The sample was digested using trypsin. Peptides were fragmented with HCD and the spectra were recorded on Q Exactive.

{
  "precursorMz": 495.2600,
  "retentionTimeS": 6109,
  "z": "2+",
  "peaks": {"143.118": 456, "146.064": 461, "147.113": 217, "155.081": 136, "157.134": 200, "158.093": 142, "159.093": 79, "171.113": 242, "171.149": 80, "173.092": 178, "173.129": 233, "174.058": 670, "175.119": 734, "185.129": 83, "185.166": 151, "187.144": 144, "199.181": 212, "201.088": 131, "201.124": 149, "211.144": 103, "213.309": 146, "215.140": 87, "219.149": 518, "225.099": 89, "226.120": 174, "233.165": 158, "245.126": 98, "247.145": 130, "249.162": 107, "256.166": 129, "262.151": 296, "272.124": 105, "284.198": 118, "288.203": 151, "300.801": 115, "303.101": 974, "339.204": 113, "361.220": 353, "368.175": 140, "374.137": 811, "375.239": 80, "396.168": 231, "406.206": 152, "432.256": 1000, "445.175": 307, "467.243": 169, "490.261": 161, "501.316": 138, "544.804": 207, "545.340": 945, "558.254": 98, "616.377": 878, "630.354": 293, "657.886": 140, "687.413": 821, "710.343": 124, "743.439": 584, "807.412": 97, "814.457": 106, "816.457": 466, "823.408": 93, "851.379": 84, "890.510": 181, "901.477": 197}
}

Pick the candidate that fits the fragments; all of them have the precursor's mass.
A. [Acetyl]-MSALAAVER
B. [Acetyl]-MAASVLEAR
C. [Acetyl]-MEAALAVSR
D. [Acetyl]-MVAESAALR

Candidate C. Looking at matched b and y ions, we get 3 for A, 3 for B, 13 for C and 4 for D.

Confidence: high, 99%
Assignments: y4 432.26, b2 303.10, y5 545.34, y6 616.38, y7 687.41, b3 374.14, y1 175.12, b1 174.06, y8 816.46, a1 146.06, int. AV-CO 143.12, y3 361.22, b4 445.18, y2 262.15, int. AV 171.11, int. AL-CO 157.13, int. EA-CO 173.09, y1-NH3 158.09, int. EA 201.09, int. AAL 256.17, int. LAV 284.20, int. EAA 272.12, b5 558.25, y2-NH3 245.13, int. AL 185.13